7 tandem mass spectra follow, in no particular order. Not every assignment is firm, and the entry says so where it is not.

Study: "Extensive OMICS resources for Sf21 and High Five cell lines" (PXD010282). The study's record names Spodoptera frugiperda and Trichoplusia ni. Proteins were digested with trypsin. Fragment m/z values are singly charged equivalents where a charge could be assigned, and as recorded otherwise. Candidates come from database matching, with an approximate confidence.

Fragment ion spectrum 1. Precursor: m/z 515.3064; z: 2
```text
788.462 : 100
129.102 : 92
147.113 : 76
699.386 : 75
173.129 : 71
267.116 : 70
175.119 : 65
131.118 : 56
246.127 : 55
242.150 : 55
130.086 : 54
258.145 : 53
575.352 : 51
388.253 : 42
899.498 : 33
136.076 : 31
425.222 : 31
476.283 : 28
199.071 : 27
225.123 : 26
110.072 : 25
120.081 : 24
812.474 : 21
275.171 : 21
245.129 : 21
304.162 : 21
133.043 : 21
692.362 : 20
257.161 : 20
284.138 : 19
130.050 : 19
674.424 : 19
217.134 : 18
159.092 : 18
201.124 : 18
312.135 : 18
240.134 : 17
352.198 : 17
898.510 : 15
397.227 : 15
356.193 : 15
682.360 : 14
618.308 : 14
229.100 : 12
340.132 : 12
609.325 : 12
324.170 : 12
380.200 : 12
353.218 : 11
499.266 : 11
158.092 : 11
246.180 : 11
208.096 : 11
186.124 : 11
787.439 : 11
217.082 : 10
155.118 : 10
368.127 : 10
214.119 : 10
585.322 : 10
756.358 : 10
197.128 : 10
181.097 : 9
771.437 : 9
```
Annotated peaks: y(1) +R at 175.12, y(4) +STI at 476.28, y(5) +V at 575.35, y(6) +V at 674.42, y(7) +N at 788.46, b(2) +LQ at 242.15, b(3) +N at 356.19, y(1)-NH3 at 158.09, y(7)-NH3 at 771.44, y(8)-H2O at 898.51, y(8)-NH3 at 899.50, b(2)-NH3 at 225.12
Candidate peptides:
1) LQNVVSTIR	high
Formula: C44H80N14O14
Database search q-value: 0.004
Neutral mass: 1028.598 Da

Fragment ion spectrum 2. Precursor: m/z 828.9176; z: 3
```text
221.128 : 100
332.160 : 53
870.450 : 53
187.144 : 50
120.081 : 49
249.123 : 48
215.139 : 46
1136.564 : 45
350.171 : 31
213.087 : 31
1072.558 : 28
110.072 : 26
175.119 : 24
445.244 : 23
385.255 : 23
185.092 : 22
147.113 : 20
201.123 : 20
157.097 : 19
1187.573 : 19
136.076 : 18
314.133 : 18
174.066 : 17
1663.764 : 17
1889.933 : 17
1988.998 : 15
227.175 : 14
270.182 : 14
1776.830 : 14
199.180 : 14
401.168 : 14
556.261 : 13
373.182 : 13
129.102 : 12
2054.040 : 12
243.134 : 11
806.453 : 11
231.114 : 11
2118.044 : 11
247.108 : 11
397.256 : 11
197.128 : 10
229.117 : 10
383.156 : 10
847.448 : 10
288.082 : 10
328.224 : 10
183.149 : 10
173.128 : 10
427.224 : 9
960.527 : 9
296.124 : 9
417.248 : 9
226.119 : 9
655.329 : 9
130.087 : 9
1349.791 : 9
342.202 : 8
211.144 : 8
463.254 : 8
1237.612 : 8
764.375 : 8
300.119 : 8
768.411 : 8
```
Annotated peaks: nothing assigned
Candidate peptides: no reliable match
Neutral mass: 2483.731 Da

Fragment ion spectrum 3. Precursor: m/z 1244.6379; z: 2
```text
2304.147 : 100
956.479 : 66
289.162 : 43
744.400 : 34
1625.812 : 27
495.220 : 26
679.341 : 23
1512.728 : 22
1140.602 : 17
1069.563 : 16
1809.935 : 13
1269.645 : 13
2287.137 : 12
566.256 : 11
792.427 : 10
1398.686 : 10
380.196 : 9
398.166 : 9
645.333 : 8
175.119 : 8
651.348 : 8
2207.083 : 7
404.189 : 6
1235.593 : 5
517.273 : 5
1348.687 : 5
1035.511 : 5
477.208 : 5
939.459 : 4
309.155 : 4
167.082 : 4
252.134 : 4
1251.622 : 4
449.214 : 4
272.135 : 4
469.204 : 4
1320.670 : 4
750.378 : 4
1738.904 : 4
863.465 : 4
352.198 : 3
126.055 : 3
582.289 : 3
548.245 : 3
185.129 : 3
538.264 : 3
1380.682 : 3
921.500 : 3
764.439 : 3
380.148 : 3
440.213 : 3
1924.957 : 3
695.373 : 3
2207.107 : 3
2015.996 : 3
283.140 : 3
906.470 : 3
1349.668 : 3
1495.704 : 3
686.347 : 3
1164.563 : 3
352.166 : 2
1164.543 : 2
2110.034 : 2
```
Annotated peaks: nothing assigned
Candidate peptides: unidentified
Neutral mass: 2487.261 Da

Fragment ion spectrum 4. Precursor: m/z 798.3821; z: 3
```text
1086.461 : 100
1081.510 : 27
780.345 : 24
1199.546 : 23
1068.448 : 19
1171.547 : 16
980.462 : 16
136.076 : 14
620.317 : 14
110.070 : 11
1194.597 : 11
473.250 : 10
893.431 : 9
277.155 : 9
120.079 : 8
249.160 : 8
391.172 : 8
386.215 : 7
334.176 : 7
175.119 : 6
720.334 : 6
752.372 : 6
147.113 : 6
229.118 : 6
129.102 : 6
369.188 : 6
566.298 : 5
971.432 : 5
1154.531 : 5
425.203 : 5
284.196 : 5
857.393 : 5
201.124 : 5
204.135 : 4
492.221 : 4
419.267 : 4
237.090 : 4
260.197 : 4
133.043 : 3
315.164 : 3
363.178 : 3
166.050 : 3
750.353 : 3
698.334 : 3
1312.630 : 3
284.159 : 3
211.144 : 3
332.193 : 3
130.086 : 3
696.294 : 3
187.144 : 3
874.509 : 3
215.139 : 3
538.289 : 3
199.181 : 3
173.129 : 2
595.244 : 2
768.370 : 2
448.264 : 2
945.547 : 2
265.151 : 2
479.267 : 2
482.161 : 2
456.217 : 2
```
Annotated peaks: y(9) at 1081.51, y(10) +I at 1194.60, b(2) +LT at 215.14, b(10) at 1199.55, b(11) +I at 1312.63, a(2) at 187.14, a(10) at 1171.55, F immonium at 120.08, Y immonium at 136.08
Candidate peptides:
1) LTDMFQQAYTIFNLMNAVWS	very low
Neutral mass: 2392.124 Da

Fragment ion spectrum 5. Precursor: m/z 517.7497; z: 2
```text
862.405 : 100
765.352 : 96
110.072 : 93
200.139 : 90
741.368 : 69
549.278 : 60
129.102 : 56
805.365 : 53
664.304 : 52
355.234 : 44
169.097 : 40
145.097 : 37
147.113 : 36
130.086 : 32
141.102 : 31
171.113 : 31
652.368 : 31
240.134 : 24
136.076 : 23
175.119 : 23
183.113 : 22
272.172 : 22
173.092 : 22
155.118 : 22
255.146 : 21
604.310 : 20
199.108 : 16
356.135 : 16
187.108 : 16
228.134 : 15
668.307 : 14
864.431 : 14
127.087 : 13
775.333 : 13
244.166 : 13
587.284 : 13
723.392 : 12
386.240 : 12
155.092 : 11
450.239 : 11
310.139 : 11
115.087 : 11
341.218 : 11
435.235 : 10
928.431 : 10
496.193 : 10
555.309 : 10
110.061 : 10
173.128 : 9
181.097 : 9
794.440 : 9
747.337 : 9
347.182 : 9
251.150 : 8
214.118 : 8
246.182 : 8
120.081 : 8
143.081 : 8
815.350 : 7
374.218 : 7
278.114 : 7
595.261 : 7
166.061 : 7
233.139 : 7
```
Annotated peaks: y(1) +R at 175.12, y(2) +P at 272.17, y(3) +Y at 435.24, y(4) +N at 549.28, y(5) +D at 664.30, y(6) +T at 765.35, y(7) +P at 862.41, b(2) +AT at 173.09, y(2)-NH3 at 255.15, y(6)-H2O at 747.34, a(2) at 145.10, Y immonium at 136.08
Candidate peptides:
1) ATPTDNYPR	very high
Formula: C44H67N13O16
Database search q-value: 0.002
Neutral mass: 1033.485 Da

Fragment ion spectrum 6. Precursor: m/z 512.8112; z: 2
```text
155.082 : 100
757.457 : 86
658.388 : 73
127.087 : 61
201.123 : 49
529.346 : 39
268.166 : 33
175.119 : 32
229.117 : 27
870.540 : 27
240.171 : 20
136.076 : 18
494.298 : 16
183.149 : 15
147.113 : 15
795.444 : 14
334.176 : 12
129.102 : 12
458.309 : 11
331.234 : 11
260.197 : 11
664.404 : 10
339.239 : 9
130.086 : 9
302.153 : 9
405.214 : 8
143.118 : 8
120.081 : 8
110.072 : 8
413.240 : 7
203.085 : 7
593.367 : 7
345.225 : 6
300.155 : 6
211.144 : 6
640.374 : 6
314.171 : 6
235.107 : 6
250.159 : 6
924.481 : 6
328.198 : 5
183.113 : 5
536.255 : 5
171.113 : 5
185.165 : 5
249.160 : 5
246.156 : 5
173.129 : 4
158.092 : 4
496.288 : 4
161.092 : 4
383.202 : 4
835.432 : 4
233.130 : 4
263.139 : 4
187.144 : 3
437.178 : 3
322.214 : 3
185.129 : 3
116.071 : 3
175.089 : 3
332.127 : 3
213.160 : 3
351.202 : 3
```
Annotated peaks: y(1) +R at 175.12, y(2) +A at 246.16, y(3) +V at 345.23, y(4) +I at 458.31, y(5) +A at 529.35, y(6) +E at 658.39, y(7) +V at 757.46, y(8) +I at 870.54, b(2) +GP at 155.08, b(3) +I at 268.17, y(1)-NH3 at 158.09, y(3)-NH3 at 328.20, y(6)-H2O at 640.37, a(2) at 127.09, a(3) at 240.17, VA-CO internal at 143.12, VA internal at 171.11, PI-CO internal at 183.15, AI internal at 185.13, IV-CO internal at 185.17, VE-CO internal at 201.12, PI internal at 211.14, IV internal at 213.16, VE internal at 229.12, VEA internal at 300.16, EAI internal at 314.17, IVEA internal at 413.24
Candidate peptides:
1) GPIVEAIVAR	very high
Formula: C46H81N13O13
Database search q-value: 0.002
Neutral mass: 1023.608 Da

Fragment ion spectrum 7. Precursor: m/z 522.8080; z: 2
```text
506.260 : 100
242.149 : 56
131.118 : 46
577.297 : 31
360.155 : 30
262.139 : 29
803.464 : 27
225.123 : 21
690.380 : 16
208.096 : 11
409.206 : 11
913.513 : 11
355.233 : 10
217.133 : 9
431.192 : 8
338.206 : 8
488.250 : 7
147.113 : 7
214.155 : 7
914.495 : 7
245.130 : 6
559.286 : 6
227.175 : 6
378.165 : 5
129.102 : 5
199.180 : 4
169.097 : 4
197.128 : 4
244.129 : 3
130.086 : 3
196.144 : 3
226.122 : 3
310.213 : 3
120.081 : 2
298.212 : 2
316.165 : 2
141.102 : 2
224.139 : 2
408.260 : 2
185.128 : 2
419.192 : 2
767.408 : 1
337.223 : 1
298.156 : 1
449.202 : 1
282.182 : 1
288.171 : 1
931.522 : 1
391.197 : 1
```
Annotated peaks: y(1) +K at 147.11, y(2) +D at 262.14, y(3) +F at 409.21, y(4) +P at 506.26, y(5) +A at 577.30, y(6) +L at 690.38, y(7) +L at 803.46, y(8) +Q at 931.52, b(2) +LQ at 242.15, b(3) +L at 355.23, y(1)-H2O at 129.10, y(1)-NH3 at 130.09, y(2)-H2O at 244.13, y(3)-H2O at 391.20, y(4)-H2O at 488.25, y(5)-H2O at 559.29, y(8)-H2O at 913.51, y(8)-NH3 at 914.50, b(2)-H2O at 224.14, b(2)-NH3 at 225.12, b(3)-H2O at 337.22, b(3)-NH3 at 338.21, a(2) at 214.16, AP-CO internal at 141.10, AP internal at 169.10, LA internal at 185.13, LL-CO internal at 199.18, PF-CO internal at 217.13, LL internal at 227.18, PF internal at 245.13, LAP internal at 282.18, LLA internal at 298.21, APF internal at 316.17, PFD internal at 360.16, APFD internal at 431.19, F immonium at 120.08
Candidate peptides:
1) LQLLAPFDK	very high
Formula: C50H81N11O13
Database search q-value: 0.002
Neutral mass: 1043.601 Da